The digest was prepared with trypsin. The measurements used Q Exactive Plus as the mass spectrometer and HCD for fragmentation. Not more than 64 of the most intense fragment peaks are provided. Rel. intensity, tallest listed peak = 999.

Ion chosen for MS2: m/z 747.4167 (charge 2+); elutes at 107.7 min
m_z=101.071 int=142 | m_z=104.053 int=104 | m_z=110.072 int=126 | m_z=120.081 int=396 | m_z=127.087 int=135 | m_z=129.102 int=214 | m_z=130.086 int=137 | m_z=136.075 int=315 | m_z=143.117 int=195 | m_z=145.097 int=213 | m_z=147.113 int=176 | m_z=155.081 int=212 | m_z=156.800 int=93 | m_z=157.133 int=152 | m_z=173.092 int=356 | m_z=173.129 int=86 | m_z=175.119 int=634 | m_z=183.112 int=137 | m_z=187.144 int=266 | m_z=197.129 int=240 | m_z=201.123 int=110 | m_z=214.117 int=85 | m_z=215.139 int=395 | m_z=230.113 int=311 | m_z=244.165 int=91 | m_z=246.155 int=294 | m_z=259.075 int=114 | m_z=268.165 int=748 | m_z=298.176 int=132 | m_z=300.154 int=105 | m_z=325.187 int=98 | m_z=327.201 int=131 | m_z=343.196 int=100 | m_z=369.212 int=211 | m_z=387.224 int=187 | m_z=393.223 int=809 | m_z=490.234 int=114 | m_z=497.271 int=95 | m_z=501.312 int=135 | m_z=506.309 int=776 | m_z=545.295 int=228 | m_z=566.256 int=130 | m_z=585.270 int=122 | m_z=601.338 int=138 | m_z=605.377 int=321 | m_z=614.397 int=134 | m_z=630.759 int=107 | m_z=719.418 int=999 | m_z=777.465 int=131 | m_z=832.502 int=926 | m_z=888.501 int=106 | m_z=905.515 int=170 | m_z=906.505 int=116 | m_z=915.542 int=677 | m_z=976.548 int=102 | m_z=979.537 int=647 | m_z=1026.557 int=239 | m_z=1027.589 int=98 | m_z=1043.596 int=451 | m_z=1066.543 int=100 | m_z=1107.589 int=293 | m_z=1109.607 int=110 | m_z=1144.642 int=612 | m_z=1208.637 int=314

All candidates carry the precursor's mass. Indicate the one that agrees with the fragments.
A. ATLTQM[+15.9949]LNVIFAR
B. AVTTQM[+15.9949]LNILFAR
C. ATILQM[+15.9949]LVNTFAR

Candidate A: ATLTQM[+15.9949]LNVIFAR. Matched b and y ions per candidate: 12 for A, 5 for B and 5 for C.

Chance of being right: 0.90
Annotated peaks: 101.071: imm Q, 104.053: imm M, 120.081: imm F, 145.097: a2, 155.081: b2-H2O, 173.092: b2, 175.119: y1, 187.144: internal TL-CO, 197.129: internal TL-H2O, 214.117: internal NV, 215.139: internal TL, 230.113: internal TQ, 246.155: y2, 268.165: b3-H2O, 325.187: internal LTQ-H2O, 327.201: internal LNV, 343.196: internal LTQ, 369.212: b4-H2O, 387.224: b4, 393.223: y3, 490.234: internal LTQM[+15.9949], 497.271: b5-H2O, 506.309: y4, 605.377: y5, 719.418: y6, 832.502: y7, 915.542: y8-CH4SO, 979.537: y8, 1043.596: y9-CH4SO, 1107.589: y9, 1144.642: y10-CH4SO, 1208.637: y10